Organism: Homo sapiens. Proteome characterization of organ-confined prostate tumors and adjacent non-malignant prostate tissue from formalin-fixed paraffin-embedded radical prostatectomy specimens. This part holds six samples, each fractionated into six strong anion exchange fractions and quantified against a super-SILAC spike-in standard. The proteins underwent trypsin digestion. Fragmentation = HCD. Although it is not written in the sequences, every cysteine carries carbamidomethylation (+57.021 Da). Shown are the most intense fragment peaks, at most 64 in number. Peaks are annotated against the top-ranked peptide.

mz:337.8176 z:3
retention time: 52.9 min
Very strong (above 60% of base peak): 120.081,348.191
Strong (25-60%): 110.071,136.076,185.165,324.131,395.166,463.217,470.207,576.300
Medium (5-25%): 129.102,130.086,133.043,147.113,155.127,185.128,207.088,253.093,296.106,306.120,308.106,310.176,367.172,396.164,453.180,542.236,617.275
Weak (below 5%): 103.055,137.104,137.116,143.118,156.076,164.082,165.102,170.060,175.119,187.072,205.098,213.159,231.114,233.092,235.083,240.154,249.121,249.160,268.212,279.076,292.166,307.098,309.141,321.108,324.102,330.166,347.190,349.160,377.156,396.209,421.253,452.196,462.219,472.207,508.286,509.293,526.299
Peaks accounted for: 147.113 is y1 +K | 310.176 is y2 +Y | 470.207 is y3 +C | 617.275 is y4 +F | 309.141 is y4^2+ | 253.093 is b2 +HN(+0.98) | 324.131 is b3 +A | 395.166 is b4 +A | 542.236 is b5 +F | 129.102 is y1-18 | 130.086 is y1-17 | 292.166 is y2-18 | 452.196 is y3-18 | 453.180 is y3-17 | 235.083 is b2-18 | 306.120 is b3-18 | 377.156 is b4-18 | 367.172 is a4 | 187.072 is int. N(+0.98)A | 296.106 is int. CY-28 | 308.106 is int. FC | 324.102 is int. CY | 110.071 is immonium H | 120.081 is immonium F | 133.043 is immonium C(cam) | 136.076 is immonium Y
Top candidate: HN(+0.98)AAFCYK
Chance of being right: 0.99
Modified residues: deamidation on N2 | Elemental formula: C45H62N12O13S | Mass error: +2.9 ppm | Share of listed intensity explained: 62% | From protein: Sorbitol dehydrogenase (SORD, Q00796)